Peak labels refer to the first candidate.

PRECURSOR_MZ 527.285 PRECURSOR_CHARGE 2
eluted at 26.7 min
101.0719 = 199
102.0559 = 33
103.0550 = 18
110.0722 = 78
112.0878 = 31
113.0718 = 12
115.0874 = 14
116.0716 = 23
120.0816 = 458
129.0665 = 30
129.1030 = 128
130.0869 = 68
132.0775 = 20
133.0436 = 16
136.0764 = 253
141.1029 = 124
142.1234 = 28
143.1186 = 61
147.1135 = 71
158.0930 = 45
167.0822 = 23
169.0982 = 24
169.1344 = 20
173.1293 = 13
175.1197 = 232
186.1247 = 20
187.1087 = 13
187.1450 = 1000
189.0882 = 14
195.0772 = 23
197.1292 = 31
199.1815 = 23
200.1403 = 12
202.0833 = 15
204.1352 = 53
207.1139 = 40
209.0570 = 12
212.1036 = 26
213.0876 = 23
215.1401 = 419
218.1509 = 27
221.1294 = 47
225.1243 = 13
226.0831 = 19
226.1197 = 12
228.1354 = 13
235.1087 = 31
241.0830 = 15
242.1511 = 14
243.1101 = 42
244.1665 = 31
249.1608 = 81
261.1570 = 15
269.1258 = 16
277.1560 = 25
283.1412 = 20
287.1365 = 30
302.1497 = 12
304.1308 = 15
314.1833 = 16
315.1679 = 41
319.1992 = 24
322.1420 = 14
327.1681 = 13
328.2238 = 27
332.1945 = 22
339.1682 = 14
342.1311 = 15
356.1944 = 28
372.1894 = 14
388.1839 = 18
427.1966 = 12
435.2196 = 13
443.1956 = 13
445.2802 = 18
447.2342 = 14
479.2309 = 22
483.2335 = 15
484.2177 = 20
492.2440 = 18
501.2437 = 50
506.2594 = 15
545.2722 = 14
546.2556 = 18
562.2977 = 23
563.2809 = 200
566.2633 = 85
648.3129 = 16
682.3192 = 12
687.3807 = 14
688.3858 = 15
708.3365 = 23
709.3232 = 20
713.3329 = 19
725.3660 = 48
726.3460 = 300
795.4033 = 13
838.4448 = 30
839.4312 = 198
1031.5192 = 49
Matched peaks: 175.1197 is y1, 492.2440 is y4, 563.2809 is y5, 726.3460 is y6, 839.4312 is y7, 215.1401 is b2, 328.2238 is b3, 158.0930 is y1-NH3, 545.2722 is y5-H2O, 546.2556 is y5-NH3, 708.3365 is y6-H2O, 709.3232 is y6-NH3, 197.1292 is b2-H2O, 187.1450 is a2, 207.1139 is internal-YA-CO, 235.1087 is internal-YA, 249.1608 is internal-IY-CO, 277.1560 is internal-IY, 112.0878 is imm(R-NH3), 136.0764 is imm(Y)
Possible peptides:
  TLIYATN(+0.98)TR [80%]
  something else [20%]

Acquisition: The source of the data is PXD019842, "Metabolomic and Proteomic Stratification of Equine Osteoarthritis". organism=Equus caballus. Sample conditions: material: synovial fluid; extract: native (no depletion). Proteolysis was carried out with trypsin. The peptides were measured on Q Exactive.